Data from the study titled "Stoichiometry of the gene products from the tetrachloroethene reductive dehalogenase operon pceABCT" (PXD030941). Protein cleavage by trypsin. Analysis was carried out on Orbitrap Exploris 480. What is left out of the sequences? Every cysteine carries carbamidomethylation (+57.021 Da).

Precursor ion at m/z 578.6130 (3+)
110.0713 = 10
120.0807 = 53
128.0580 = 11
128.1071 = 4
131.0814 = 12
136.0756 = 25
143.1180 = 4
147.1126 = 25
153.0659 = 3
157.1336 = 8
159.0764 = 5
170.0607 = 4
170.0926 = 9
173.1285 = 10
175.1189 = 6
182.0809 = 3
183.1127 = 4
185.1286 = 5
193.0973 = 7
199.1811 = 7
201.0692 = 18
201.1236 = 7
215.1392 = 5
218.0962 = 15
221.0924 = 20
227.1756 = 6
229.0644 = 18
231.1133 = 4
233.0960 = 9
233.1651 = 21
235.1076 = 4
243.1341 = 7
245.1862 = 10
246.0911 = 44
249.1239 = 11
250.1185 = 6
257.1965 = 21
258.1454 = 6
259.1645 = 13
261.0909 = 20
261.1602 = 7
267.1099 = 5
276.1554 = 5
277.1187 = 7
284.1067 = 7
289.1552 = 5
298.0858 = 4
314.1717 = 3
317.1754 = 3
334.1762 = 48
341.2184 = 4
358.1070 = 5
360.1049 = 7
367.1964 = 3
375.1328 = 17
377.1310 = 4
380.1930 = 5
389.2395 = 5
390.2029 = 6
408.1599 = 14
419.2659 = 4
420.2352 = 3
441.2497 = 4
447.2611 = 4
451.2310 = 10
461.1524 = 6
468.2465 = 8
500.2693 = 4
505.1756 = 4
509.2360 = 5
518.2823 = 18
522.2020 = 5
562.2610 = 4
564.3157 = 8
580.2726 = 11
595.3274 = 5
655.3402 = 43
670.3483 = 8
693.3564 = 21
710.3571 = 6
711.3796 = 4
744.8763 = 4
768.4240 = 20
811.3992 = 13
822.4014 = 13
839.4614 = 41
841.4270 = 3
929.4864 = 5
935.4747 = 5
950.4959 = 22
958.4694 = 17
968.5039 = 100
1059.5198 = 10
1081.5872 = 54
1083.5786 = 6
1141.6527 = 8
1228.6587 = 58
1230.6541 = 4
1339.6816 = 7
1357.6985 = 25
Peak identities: 968.50 y8 | 1228.66 y10 | 1081.59 y9 | 120.08 immonium F | 246.09 b2 | 655.34 y5 | 839.46 y7 | 1357.70 y11 | 147.11 y1 | 950.50 y8-H2O | 233.17 internal FI-CO | 768.42 y6 | 261.09 internal ME | 229.06 b2-NH3 | 518.28 y4 | 375.13 internal NME | 218.10 a2 | 408.16 internal MEF | 249.12 internal EF-CO | 110.07 immonium H | 451.23 internal EALH | 233.10 internal ME-CO | 670.35 y11-H2O 2+ | 157.13 internal AL-CO | 1339.68 y11-H2O | 360.10 b3-NH3 | 243.13 internal IE | 261.16 internal FI | 277.12 internal EF | 258.15 y2-H2O | 390.20 internal EFI | 389.24 y3 | 215.14 internal IE-CO | 185.13 internal AL | 380.19 internal LHE | 276.16 y2 | 267.11 internal HE | 509.24 internal HELE | 522.20 internal NMEF | 377.13 b3 | 500.27 y4-H2O | 744.88 y12 2+ | 420.24 y7 2+ | 314.17 internal IEA
Best candidate: MNMEFIEALHELEK
Conf.: 99%
Molecular formula: C76H120N18O24S2 | Share of listed intensity explained: 62% | Bonds covered: 12 of 13